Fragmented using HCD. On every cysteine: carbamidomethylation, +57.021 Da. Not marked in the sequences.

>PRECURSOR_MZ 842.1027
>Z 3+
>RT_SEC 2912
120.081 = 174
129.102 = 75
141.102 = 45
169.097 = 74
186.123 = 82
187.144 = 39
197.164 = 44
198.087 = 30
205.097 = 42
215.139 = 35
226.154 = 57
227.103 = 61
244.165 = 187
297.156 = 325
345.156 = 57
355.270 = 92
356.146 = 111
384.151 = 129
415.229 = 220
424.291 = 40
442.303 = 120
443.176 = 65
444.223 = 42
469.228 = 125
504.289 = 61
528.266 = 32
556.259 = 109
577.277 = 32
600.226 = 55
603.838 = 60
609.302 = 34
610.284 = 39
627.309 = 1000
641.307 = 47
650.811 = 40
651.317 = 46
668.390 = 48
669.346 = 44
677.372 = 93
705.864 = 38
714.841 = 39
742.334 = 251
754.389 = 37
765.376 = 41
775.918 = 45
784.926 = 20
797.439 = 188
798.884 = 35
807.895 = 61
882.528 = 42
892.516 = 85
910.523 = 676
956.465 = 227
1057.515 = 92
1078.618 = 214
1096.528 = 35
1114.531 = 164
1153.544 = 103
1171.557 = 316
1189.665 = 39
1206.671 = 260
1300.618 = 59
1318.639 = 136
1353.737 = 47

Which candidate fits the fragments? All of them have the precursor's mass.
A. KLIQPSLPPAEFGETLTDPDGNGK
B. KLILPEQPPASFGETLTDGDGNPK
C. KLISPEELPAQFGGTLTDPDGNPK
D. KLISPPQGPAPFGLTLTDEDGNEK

Choice C (KLISPEELPAQFGGTLTDPDGNPK).

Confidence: 0.99
Peak identities: 244.165 (y2), 415.229 (y4), 627.309 (y6), 742.334 (y7), 956.465 (y9), 1057.515 (y10), 1114.531 (y11), 1171.557 (y12), 1318.639 (y13), 807.895 (y16++), 355.270 (b3), 442.303 (b4), 668.390 (b6), 797.439 (b7), 910.523 (b8), 504.289 (b9++), 1078.618 (b10), 1206.671 (b11), 603.838 (b11++), 1353.737 (b12), 677.372 (b12++), 784.926 (b15++), 129.102 (y1-H2O), 226.154 (y2-H2O), 609.302 (y6-H2O), 610.284 (y6-NH3), 1096.528 (y11-H2O), 1153.544 (y12-H2O), 577.277 (y12-H2O++), 1300.618 (y13-H2O), 650.811 (y13-H2O++), 714.841 (y14-H2O++), 798.884 (y16-H2O++), 424.291 (b4-H2O), 892.516 (b8-H2O), 775.918 (b15-H2O++), 882.528 (a8), 141.102 (int. PA-CO), 169.097 (int. PA), 187.144 (int. TL-CO), 205.097 (int. FG), 215.139 (int. TL), 227.103 (int. PE), 297.156 (int. PAQ), 356.146 (int. PEE), 384.151 (int. PDGN), 443.176 (int. SPEE), 444.223 (int. PAQF), 469.228 (int. PEEL), 120.081 (imm. F), 651.317 (y13-H2O++ M+1)